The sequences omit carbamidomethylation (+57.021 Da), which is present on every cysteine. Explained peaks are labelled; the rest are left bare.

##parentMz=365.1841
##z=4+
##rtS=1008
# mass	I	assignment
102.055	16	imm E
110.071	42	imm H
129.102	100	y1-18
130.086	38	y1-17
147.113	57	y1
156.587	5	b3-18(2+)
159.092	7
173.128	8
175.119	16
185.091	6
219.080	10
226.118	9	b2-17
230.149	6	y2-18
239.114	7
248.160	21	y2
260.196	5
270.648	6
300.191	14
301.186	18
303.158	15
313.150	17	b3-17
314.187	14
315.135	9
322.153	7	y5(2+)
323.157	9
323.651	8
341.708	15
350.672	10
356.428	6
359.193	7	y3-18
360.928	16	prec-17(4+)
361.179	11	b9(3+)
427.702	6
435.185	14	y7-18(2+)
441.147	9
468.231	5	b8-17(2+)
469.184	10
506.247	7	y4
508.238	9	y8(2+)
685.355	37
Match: KNSLKEDHEETK
P(correct): 0.99
Mods: none | Theoretical neutral mass: 1456.7158 Da | Precursor error: -5.8 ppm | Intensity explained: 61% | Source protein: Sodium-dependent phosphate transporter 1 (SLC20A1, Q8WUM9) | Residues whose order the peaks leave open: K1-L4, K5-D7

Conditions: The sample was prepared from Homo sapiens. The digesting enzyme was trypsin. The fragmentation method was HCD.